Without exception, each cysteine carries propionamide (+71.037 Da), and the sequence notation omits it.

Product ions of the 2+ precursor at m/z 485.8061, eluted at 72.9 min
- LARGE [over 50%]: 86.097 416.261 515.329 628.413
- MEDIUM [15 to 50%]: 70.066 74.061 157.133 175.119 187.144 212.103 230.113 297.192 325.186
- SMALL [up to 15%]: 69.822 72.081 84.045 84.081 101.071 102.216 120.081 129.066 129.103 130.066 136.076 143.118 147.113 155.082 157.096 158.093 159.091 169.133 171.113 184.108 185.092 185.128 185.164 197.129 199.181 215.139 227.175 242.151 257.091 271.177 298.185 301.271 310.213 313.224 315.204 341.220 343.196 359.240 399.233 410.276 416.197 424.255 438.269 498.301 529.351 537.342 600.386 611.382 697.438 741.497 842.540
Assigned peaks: 175.119 -> y1 | 359.240 -> y3 | 416.261 -> y4 | 515.329 -> y5 | 628.413 -> y6 | 741.497 -> y7 | 842.540 -> y8 | 129.066 -> b2 | 230.113 -> b3 | 343.196 -> b4 | 158.093 -> y1-NH3 | 271.177 -> y2-NH3 | 399.233 -> y4-NH3 | 498.301 -> y5-NH3 | 611.382 -> y6-NH3 | 212.103 -> b3-H2O | 325.186 -> b4-H2O | 438.269 -> b5-H2O | 537.342 -> b6-H2O | 101.071 -> a2 | 315.204 -> a4 | 129.103 -> internal VG-CO | 157.096 -> internal VG | 157.133 -> internal AL-CO | 185.128 -> internal AL | 187.144 -> internal TI-CO | 197.129 -> internal TI-H2O | 199.181 -> internal IL-CO | 215.139 -> internal TI | 227.175 -> internal IL | 242.151 -> internal GAL | 341.220 -> internal LVGA | 72.081 -> imm(V) | 74.061 -> imm(T) | 86.097 -> imm(L/I)
First choice: GATILVGALR
Probability: 99%
PTMs: none
Formula: C43H79N13O12
Matched intensity: 78%
Backbone bonds with an ion: 7 of 9
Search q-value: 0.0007
Order not shown by the fragments: G1-A2, A8-L9

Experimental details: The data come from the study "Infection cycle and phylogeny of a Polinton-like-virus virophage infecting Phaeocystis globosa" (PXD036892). Conditions of this sample: method: Q Exactive HF. The digest was prepared with trypsin. The fragmentation method was HCD.